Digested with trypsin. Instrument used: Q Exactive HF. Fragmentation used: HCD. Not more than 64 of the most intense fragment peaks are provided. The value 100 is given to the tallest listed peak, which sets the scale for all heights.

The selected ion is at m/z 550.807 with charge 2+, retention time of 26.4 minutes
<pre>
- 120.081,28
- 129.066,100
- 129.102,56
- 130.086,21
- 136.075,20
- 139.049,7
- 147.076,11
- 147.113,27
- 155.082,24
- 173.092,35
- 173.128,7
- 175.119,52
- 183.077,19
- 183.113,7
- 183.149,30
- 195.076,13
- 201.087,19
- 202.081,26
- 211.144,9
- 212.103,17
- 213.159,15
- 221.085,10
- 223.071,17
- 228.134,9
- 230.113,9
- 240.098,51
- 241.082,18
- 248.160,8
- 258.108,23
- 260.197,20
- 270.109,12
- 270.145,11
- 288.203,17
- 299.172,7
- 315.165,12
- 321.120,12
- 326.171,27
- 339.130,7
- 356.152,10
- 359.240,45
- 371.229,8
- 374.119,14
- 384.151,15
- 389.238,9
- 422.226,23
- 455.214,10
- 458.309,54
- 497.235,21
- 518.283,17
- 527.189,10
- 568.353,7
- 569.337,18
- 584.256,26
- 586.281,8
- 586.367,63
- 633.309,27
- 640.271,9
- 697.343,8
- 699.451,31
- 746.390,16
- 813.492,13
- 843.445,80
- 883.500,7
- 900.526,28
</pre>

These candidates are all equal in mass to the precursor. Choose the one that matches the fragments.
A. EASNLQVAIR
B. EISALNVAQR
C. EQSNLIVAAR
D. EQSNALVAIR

Option A, EASNLQVAIR.

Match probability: 0.99
Fragment matches:
175.119 → y1
288.203 → y2
359.240 → y3
458.309 → y4
586.367 → y5
699.451 → y6
813.492 → y7
900.526 → y8
201.087 → b2
569.337 → y5-17
883.500 → y8-17
183.077 → b2-18
270.109 → b3-18
384.151 → b4-18
497.235 → b5-18
173.092 → a2
299.172 → QVA internal
315.165 → SNL internal